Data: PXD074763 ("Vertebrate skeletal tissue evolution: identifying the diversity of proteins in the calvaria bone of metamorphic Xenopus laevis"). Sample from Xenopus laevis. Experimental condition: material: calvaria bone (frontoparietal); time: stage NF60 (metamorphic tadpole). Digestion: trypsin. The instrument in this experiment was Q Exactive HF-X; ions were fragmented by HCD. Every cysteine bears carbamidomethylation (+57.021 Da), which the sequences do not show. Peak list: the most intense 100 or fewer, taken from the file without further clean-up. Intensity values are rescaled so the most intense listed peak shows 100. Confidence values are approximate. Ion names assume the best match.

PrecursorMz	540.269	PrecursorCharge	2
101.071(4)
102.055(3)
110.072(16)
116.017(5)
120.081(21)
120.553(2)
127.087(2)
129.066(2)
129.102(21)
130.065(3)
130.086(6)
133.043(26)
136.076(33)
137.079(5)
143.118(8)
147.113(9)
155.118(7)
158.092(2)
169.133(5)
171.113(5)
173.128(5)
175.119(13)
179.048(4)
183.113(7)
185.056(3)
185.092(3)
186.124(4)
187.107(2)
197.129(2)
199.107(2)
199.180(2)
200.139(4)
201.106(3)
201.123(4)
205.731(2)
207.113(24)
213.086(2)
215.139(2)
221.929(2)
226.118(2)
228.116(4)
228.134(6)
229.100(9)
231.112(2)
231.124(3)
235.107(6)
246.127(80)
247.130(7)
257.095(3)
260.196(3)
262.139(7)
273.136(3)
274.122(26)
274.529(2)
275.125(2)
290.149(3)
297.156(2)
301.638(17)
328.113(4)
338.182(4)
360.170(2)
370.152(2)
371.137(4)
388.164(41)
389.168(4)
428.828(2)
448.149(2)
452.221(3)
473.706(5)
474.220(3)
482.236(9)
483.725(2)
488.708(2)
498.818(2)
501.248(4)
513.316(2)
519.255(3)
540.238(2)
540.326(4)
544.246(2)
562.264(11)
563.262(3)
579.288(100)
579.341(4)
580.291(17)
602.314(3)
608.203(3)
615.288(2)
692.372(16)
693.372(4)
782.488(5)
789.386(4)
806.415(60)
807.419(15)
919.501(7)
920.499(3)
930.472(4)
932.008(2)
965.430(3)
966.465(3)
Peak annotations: 133.043 [a1]; 136.076 [imm. Y]; 137.079 [imm. Y 13C]; 158.092 [y1-NH3]; 175.119 [y1]; 200.139 [internal LN-CO]; 228.134 [internal LN]; 246.127 [a2]; 247.130 [a2 13C]; 274.122 [b2]; 275.125 [b2 13C]; 290.149 [y5²⁺]; 338.182 [y2]; 360.170 [a3]; 370.152 [b3-H2O]; 371.137 [b3-NH3]; 388.164 [b3]; 389.168 [b3 13C]; 482.236 [y4]; 501.248 [b4]; 562.264 [y5-NH3]; 563.262 [y5-NH3 13C]; 579.288 [y5]; 580.291 [y5 13C]; 692.372 [y6]; 693.372 [y6 13C]; 789.386 [y7-NH3]; 806.415 [y7]; 807.419 [y7 13C]; 919.501 [y8]; 920.499 [y8 13C]
Interpretation: CLNLPGSYR, 0.40 or CINIPGSYR, 0.40 or CLNIPGSYR, 0.15
The sequence fits with Ile and with Leu.
Observed mass: 1078.523 Da